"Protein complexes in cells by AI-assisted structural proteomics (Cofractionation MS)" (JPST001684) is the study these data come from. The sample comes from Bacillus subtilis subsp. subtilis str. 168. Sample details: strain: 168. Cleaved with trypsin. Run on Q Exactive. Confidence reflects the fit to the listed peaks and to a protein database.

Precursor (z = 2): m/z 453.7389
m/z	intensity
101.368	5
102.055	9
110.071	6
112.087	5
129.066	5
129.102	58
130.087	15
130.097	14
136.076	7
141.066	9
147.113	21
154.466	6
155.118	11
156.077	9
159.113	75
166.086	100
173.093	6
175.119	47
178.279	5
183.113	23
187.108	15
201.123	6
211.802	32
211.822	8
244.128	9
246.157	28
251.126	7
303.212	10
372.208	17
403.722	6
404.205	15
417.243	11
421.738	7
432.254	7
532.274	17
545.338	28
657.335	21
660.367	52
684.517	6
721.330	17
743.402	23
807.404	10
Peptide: VM[+15.9949]DIERK, probability 0.99
Elemental formula: C37H67N11O13S; Monoisotopic mass: 905.4641 Da; Mass error: -0.9 ppm; Bond coverage: 6 of 6; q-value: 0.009; Protein: tRNA hydroxylation protein P2 (trhP2, O32035); Position in protein: 187-193; Precursor neutral mass: 905.463 Da; Order taken from the database: none
Fragment annotation:
- 147.113: y1 +K
- 303.212: y2 +R
- 432.254: y3 +E
- 545.338: y4 +I
- 660.367: y5 +D
- 807.404: y6 +M[+15.9949]
- 404.205: y6(2+)
- 129.102: y1-H2O
- 130.087: y1-NH3
- 743.402: y6-CH4SO
- 372.208: y6-CH4SO(2+)
- 183.113: b2-CH4SO
- 421.738: parent-CH4SO(2+)
- 102.055: immonium E
- 112.087: immonium R-NH3